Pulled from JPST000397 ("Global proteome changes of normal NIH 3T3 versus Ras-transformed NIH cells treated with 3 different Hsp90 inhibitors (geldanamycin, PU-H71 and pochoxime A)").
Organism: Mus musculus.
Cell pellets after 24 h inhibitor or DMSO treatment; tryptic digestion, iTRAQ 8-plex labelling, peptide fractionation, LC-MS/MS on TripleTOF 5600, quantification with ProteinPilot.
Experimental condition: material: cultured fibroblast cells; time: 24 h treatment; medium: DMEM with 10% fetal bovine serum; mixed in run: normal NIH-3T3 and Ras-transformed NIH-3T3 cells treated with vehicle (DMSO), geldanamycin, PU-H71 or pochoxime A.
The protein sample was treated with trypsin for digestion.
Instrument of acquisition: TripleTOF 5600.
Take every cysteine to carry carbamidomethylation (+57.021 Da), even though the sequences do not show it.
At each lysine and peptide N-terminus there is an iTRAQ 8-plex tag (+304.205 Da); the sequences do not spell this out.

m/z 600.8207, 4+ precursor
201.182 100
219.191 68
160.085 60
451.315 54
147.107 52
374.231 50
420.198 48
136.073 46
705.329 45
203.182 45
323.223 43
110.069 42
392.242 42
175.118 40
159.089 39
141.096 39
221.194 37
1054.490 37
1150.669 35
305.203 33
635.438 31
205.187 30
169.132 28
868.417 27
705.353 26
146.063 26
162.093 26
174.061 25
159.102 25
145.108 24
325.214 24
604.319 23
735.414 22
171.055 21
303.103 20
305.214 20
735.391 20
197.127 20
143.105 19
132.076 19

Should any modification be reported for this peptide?
No modification to report.

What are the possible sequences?
SPDNKPVWYGLDMNR (confidence 99%)

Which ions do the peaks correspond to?
Y immonium 136.073
W immonium 159.089
y1 175.118
b1 392.242
y3 420.198
b3 604.319
y6 705.329
y8 1054.490
b5 1150.669

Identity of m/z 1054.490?
The identity of the m/z 1054.490 peak is y8: the last 8 residues (WYGLDMNR), charge 1+.

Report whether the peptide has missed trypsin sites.
No.